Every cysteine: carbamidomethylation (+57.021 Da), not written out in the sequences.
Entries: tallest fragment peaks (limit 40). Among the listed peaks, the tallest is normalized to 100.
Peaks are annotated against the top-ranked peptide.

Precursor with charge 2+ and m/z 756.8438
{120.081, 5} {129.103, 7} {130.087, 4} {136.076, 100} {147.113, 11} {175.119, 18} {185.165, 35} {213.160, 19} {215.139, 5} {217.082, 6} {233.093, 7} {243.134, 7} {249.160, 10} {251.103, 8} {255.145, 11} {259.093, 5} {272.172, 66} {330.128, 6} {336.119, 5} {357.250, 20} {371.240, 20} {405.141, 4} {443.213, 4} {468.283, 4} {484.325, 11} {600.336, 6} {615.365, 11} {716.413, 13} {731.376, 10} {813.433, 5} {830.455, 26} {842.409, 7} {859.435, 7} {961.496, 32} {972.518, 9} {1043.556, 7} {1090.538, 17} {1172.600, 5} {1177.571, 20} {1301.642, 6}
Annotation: 175.119 is y1 +R, 272.172 is y2 +P, 371.240 is y3 +V, 484.325 is y4 +L, 615.365 is y5 +M, 716.413 is y6 +T, 830.455 is y7 +N, 961.496 is y8 +M, 1090.538 is y9 +E, 1177.571 is y10 +S, 336.119 is b3 +GDY, 255.145 is y2-NH3, 813.433 is y7-NH3, 405.141 is b4-H2O, 185.165 is LV-CO internal, 213.160 is LV internal, 217.082 is SE internal, 233.093 is YS-H2O internal, 251.103 is YS internal, 136.076 is immonium Y
Suggested sequence: GDYSEMNTMLVPR, probability 99%
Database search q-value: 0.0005; From protein: Protein PBDC1 (LOC118276168, A0A2H1WUN4); Position in protein: 109-121; Taxon: Spodoptera frugiperda; Precursor neutral mass: 1511.673 Da; Order not fixed by the main ion series: G1-Y3

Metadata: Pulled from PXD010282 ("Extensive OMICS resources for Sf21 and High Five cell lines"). The study covers Spodoptera frugiperda and Trichoplusia ni. Experimental condition: strain: Sf21; material: cells; extract: tryptic peptides, high pH reversed-phase prefractionated; method: MaxQuant Andromeda peak list, HCD FTMS. Protease for the digest: trypsin. Processing: isotope clusters collapsed and converted to charge 1; other peaks left as measured.